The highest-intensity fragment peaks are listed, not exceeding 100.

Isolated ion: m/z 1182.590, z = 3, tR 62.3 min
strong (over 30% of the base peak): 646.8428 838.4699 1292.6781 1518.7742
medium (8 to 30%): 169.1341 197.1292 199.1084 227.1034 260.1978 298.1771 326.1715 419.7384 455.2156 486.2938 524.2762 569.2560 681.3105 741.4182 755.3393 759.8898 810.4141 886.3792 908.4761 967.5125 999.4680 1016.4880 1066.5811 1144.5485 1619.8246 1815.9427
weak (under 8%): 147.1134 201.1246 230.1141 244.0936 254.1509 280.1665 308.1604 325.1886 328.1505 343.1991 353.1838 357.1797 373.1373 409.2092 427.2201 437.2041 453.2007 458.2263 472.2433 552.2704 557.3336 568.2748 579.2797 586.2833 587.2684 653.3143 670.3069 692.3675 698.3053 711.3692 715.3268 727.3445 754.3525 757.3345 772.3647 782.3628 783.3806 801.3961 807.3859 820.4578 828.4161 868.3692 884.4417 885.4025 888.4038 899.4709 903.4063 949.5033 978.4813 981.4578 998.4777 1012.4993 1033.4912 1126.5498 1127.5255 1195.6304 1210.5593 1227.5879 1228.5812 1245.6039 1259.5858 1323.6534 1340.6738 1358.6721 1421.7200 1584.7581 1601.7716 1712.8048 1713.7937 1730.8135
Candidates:
1) QTLENWMLQTLNEEPVTPEPEVEPPSAPELK, firm, 99%
Mods: none
Calculated mass: 3544.7283 Da
Intensity explained: 88%
From protein: Thioredoxin domain-containing protein 5 (TXNDC5, Q8NBS9)
Location: 158-188
Assignments:
y1: 147.1134
int. PV-CO: 169.1341
int. PV: 197.1292
int. TP: 199.1084
int. VT: 201.1246
int. EP: 227.1034
b2: 230.1141
int. EN: 244.0936
y2: 260.1978
int. PVT-H2O: 280.1665
int. PVT: 298.1771
b3-H2O: 325.1886
b3-NH3: 326.1715
int. TPE: 328.1505
b3: 343.1991
int. PPSA: 353.1838
int. LEN: 357.1797
int. NEE: 373.1373
y8^2: 419.7384
int. EPVT: 427.2201
int. PEPE: 453.2007
b4-NH3: 455.2156
int. TLEN: 458.2263
b4: 472.2433
y4: 486.2938
int. PVTPE: 524.2762
int. PEPEV: 552.2704
y5: 557.3336
b5-H2O: 568.2748
b5-NH3: 569.2560
int. PPSAPE: 579.2797
b5: 586.2833
y12^2: 646.8428
int. PEPEVE: 681.3105
y13^2: 711.3692
y7: 741.4182
b6-H2O: 754.3525
b6-NH3: 755.3393
y14^2: 759.8898
b6: 772.3647
y15^2: 810.4141
y8-H2O: 820.4578
y8: 838.4699
b7-H2O: 885.4025
b7-NH3: 886.3792
y17-H2O^2: 899.4709
b7: 903.4063
y17^2: 908.4761
y9-H2O: 949.5033
y9: 967.5125
b8-H2O: 998.4777
b8-NH3: 999.4680
b8: 1016.4880
y10: 1066.5811
b9-NH3: 1127.5255
b9: 1144.5485
y11: 1195.6304
b10-H2O: 1227.5879
b10-NH3: 1228.5812
b10: 1245.6039
y12: 1292.6781
b11-H2O: 1340.6738
b11: 1358.6721
y13: 1421.7200
y14: 1518.7742
b13: 1601.7716
y15: 1619.8246
b14-H2O: 1712.8048
b14-NH3: 1713.7937
b14: 1730.8135
y17: 1815.9427

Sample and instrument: The sample was sourced from Homo sapiens. Frag. method: HCD.